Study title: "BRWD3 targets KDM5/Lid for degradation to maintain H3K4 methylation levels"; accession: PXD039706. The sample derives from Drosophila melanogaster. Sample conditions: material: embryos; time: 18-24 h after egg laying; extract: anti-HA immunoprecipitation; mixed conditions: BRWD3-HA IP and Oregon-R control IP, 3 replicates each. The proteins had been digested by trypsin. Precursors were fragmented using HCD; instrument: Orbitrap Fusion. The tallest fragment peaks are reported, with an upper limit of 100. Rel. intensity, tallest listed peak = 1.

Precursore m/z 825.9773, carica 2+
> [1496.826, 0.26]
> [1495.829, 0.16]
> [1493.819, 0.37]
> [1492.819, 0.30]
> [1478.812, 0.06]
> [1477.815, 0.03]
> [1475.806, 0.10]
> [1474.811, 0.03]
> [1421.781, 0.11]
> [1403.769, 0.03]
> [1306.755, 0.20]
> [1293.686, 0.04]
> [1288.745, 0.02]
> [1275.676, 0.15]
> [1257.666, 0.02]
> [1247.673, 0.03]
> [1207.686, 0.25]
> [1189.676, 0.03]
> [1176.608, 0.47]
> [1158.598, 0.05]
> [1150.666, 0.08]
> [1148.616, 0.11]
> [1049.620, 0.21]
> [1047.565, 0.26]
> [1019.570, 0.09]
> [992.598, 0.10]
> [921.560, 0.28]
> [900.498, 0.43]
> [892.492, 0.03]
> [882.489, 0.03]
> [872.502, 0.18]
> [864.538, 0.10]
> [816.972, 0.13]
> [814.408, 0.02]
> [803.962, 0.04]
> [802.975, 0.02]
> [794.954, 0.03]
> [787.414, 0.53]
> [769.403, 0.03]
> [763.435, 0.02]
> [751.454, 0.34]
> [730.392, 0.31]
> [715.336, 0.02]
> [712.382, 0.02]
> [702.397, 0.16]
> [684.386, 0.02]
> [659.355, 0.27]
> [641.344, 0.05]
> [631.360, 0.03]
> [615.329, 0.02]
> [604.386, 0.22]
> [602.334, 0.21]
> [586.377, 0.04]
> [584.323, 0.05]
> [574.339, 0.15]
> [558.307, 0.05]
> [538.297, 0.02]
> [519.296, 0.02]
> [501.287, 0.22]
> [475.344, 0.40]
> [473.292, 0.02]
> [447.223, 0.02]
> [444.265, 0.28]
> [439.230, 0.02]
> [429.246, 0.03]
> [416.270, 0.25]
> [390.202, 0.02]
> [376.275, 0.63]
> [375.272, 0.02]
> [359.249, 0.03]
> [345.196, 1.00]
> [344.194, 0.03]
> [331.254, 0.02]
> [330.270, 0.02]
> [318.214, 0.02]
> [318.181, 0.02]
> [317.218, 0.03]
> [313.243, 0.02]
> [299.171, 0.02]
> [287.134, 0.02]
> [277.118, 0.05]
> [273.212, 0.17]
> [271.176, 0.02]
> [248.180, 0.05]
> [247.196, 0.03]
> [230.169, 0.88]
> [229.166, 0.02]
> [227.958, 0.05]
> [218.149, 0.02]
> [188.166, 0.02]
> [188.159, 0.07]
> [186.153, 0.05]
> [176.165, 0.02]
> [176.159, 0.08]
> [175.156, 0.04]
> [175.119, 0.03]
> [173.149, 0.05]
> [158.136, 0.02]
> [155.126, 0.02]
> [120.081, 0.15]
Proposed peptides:
1. (+229.16)-DVGTGAGLFEVK(+229.16) - 0.99
Molecular formula: C69[13C]8H125N15[15N]2O22; Monoisotopic mass: 1649.9394 Da; Precursor error: +0.4 ppm; Intensity explained: 78%; Source protein: T-complex protein 1 subunit gamma (CCT3, P48605); Species: Drosophila melanogaster; Precursor neutral mass: 1649.940 Da; Order taken from the database: none
Peak labels:
- b1, 345.196
- whole tag, 230.169
- y1, 376.275
- b7, 787.414
- b10, 1176.608
- b8, 900.498
- y2, 475.344
- y4, 751.454
- b6, 730.392
- b2, 444.265
- y6, 921.560
- b5, 659.355
- b9, 1047.565
- a2, 416.270
- y10, 1207.686
- y3, 604.386
- b3, 501.287
- b4, 602.334
- y8, 1049.620
- y11, 1306.755
- a8, 872.502
- a6, 702.397
- a4, 574.339
- imm F, 120.081
- b11, 1275.676
- precursor-H2O++, 816.972
- a10, 1148.616
- y5, 864.538
- y7, 992.598
- a9, 1019.570
- y9, 1150.666
- b10-H2O, 1158.598
- b5-H2O, 641.344
- b4-H2O, 584.323
- int(FE), 277.118
- y3-H2O, 586.377
- a11, 1247.673
- b8-H2O, 882.489
- y1-NH3, 359.249
- b7-H2O, 769.403
- y10-H2O, 1189.676
- a5, 631.360
- int(GLFE), 447.223
- b11-H2O, 1257.666
- y11-H2O, 1288.745
- b6-H2O, 712.382
- int(GAGL), 299.171
- int(LFE), 390.202
- int(GTGA), 287.134
- a3, 473.292
- int(GLF), 318.181